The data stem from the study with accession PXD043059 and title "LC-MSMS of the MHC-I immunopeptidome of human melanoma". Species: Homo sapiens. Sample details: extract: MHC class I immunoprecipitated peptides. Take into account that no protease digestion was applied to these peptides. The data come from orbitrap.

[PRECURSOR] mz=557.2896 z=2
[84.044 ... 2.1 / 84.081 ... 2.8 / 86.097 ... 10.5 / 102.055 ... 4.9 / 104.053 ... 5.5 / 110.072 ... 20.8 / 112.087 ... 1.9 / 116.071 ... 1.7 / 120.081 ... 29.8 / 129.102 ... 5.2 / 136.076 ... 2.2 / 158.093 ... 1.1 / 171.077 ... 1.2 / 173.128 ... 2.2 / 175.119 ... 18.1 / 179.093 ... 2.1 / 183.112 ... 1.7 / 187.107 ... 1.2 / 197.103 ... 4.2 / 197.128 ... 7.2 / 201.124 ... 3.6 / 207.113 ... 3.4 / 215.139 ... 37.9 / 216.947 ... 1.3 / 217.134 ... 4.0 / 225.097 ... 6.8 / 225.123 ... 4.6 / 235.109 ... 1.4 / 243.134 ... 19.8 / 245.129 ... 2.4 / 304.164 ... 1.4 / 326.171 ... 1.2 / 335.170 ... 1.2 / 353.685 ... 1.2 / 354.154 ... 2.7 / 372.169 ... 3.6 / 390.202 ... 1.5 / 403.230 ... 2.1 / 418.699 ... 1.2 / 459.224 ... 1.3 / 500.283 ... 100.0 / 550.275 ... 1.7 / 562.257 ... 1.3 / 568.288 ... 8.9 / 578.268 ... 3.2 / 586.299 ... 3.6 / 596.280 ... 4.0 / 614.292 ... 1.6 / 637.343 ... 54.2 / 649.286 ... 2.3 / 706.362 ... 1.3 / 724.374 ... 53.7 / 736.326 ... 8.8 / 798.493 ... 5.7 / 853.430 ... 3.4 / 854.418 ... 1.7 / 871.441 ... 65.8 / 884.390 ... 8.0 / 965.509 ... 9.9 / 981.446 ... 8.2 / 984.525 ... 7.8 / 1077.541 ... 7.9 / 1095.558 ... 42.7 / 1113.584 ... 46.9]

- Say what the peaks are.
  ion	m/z
y1 +R	175.119
y2 +E	304.164
y3 +V	403.230
y4 +P	500.283
y5 +H	637.343
y6 +S	724.374
y7 +F	871.441
y8 +L	984.525
b2 +EL	243.134
b3 +F	390.202
b5 +SH	614.292
y1-17	158.093
y6-18	706.362
y6-18^2+	353.685
y7-18	853.430
y7-17	854.418
b2-18	225.123
b4-18	459.224
b5-18	596.280
a1	102.055
a2	215.139
a5	586.299
int. SH-28	197.103
int. PV	197.128
int. FS-28	207.113
int. SH	225.097
int. FS	235.109
int. PVE	326.171
int. FSH-18	354.154
int. FSH	372.169
E-18 immonium	84.044
L/I immonium	86.097
H immonium	110.072
R-17 immonium	112.087
F immonium	120.081

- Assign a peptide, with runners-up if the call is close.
  ELFSHPVER (confident, 99%)

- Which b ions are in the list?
  b2, b3 and b5.